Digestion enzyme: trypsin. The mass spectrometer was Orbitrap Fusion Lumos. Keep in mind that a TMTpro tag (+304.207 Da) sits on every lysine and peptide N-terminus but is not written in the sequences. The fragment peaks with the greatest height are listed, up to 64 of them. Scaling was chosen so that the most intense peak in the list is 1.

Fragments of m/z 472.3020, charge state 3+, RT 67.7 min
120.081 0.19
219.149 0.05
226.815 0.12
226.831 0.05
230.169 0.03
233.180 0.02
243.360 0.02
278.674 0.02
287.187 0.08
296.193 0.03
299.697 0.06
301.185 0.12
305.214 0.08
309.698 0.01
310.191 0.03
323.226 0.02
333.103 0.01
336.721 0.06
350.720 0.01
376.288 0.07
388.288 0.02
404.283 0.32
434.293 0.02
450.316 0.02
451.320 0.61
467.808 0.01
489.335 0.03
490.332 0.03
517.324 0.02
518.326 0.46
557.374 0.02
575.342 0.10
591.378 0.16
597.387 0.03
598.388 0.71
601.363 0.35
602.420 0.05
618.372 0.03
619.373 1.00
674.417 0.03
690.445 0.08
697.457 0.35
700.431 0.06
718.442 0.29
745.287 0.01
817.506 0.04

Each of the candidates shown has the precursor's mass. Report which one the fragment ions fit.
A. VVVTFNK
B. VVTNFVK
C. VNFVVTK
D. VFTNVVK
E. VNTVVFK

Selected: E, VNTVVFK.

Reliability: almost certain
Peaks accounted for:
- 619.373: b3
- 598.388: y2
- 451.320: y1
- 518.326: b2
- 601.363: b3-H2O
- 697.457: y3
- 404.283: b1
- 718.442: b4
- 120.081: immonium F
- 591.378: a3
- 305.214: whole tag
- 690.445: a4
- 376.288: a1
- 299.697: y2++
- 700.431: b4-H2O
- 817.506: b5
- 490.332: a2
- 434.293: y1-NH3